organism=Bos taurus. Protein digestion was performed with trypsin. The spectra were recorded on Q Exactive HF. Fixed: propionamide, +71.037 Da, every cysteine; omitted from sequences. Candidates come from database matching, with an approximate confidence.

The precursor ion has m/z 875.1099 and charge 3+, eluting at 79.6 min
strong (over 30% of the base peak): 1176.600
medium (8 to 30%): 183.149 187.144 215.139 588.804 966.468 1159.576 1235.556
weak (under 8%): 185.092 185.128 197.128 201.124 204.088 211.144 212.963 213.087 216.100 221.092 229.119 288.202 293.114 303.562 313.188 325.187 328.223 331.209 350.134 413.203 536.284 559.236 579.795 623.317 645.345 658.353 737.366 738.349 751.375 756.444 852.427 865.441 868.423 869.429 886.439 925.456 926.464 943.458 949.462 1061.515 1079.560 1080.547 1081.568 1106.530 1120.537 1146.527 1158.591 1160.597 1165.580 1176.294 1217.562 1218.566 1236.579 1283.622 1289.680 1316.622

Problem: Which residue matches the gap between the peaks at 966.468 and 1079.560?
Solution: Observed 113.092, residue mass 113.084, matched to leucine or isoleucine (L/I).

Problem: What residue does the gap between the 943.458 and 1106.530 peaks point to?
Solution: The two peaks differ by 163.072; this matches tyrosine (Y), residue mass 163.063.

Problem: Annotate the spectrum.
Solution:
ion	m/z
y3	331.209
y5	623.317
y6	751.375
y7	852.427
y8	966.468
y9	1079.560
y10	1176.600
y10^2	588.804
y11	1289.680
y11^2	645.345
y15^2	869.429
b2	215.139
b3	328.223
b6	658.353
b8	886.439
b9	943.458
b10	1106.530
b11	1235.556
y10-H2O	1158.591
y10-NH3	1159.576
y10-H2O^2	579.795
b2-H2O	197.128
b9-H2O	925.456
b9-NH3	926.464
b11-H2O	1217.562
b11-NH3	1218.566
b12-H2O	1316.622
a2	187.144
int(LP-CO)	183.149
int(ID-CO)	201.124
int(LP)	211.144
int(NT)	216.100
int(GY)	221.092
int(ID)	229.119
int(YE)	293.114
int(PIN)	325.187
int(GYE)	350.134

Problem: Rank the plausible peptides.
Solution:
  TIIDNTDLGYEVLPINTQYEGVR, 0.99

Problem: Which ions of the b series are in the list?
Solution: b2, b3, b6, b8, b9, b10 and b11.